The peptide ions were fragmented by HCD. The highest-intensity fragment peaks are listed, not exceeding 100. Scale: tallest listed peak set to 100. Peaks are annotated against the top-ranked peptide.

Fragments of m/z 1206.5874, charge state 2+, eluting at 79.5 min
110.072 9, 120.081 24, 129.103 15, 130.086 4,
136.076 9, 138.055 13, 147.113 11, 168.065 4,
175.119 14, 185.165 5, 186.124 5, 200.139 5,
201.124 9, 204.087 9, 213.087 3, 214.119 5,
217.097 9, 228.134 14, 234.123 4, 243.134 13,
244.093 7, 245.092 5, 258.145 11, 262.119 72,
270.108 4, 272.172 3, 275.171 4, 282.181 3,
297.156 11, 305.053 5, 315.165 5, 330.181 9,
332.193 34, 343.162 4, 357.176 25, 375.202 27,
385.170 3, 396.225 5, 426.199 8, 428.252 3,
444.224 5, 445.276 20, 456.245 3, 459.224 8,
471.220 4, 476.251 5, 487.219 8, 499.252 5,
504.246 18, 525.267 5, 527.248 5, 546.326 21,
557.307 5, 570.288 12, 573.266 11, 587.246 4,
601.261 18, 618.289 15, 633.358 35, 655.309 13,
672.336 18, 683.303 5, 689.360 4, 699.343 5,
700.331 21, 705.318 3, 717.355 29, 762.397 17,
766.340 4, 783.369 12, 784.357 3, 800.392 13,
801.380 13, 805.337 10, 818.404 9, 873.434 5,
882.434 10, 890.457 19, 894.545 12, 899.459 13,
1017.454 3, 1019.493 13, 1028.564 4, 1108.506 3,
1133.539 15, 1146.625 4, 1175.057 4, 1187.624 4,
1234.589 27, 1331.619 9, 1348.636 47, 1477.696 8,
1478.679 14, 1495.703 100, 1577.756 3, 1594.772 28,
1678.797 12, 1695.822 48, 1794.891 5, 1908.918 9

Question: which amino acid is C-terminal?
Residue: lysine (K).

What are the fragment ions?
| m/z | ion |
|---|---|
| 147.113 | y1 |
| 275.171 | y2 |
| 332.193 | y3 |
| 445.276 | y4 |
| 546.326 | y5 |
| 633.358 | y6 |
| 762.397 | y7 |
| 890.457 | y8 |
| 1019.493 | y9 |
| 1133.539 | y10 |
| 1234.589 | y11 |
| 1348.636 | y12 |
| 1495.703 | y13 |
| 1594.772 | y14 |
| 1695.822 | y15 |
| 1794.891 | y16 |
| 1908.918 | y17 |
| 262.119 | b2 |
| 375.202 | b3 |
| 504.246 | b4 |
| 618.289 | b5 |
| 717.355 | b6 |
| 818.404 | b7 |
| 129.103 | y1-H2O |
| 130.086 | y1-NH3 |
| 258.145 | y2-NH3 |
| 315.165 | y3-NH3 |
| 428.252 | y4-NH3 |
| 873.434 | y8-NH3 |
| 1477.696 | y13-H2O |
| 1478.679 | y13-NH3 |
| 1577.756 | y14-NH3 |
| 1678.797 | y15-NH3 |
| 245.092 | b2-NH3 |
| 487.219 | b4-NH3 |
| 601.261 | b5-NH3 |
| 699.343 | b6-H2O |
| 700.331 | b6-NH3 |
| 800.392 | b7-H2O |
| 801.380 | b7-NH3 |
| 899.459 | b8-H2O |
| 234.123 | a2 |
| 476.251 | a4 |
| 689.360 | a6 |
| 186.124 | internal NV-CO |
| 200.139 | internal NL-CO |
| 201.124 | internal VT |
| 214.119 | internal NV |
| 228.134 | internal NL |
| 243.134 | internal LE |
| 244.093 | internal EN |
| 343.162 | internal ENV |
| 357.176 | internal NLE |
| 456.245 | internal LENV |
| 471.220 | internal NLEN |
| 120.081 | imm. F |

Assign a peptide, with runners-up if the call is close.
FNLENVTVFNTNEQESTLGQK - 0.99